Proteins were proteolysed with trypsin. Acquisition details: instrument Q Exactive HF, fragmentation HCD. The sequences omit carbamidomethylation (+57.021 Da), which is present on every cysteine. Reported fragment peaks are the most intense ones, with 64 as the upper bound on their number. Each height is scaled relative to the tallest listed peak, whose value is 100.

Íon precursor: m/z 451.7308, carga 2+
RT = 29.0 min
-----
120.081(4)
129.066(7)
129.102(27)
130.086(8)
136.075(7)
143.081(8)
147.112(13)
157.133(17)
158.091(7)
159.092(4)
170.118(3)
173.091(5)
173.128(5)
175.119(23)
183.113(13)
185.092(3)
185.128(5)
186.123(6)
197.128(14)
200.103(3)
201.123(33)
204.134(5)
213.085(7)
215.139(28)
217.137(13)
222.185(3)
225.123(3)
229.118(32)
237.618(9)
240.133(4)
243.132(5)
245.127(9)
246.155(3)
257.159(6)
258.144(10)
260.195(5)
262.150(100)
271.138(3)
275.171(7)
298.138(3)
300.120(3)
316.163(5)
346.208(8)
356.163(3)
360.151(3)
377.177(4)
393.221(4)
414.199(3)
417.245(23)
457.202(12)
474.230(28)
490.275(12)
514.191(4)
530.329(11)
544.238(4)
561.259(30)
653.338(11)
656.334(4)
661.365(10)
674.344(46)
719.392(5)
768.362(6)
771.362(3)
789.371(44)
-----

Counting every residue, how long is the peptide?
It contains 8 residues.

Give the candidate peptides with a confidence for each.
{"IDLSPDSR": 0.99}

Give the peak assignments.
175.119 [y1] | 262.150 [y2] | 377.177 [y3] | 474.230 [y4] | 237.618 [y4(2+)] | 561.259 [y5] | 674.344 [y6] | 789.371 [y7] | 229.118 [b2] | 158.091 [y1-NH3] | 245.127 [y2-NH3] | 360.151 [y3-NH3] | 457.202 [y4-NH3] | 544.238 [y5-NH3] | 656.334 [y6-H2O] | 771.362 [y7-H2O] | 201.123 [a2] | 185.092 [SP internal] | 213.085 [PD internal] | 300.120 [SPD internal]

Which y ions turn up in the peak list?
y1, y2, y3, y4, y5, y6 and y7.

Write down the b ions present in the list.
b2.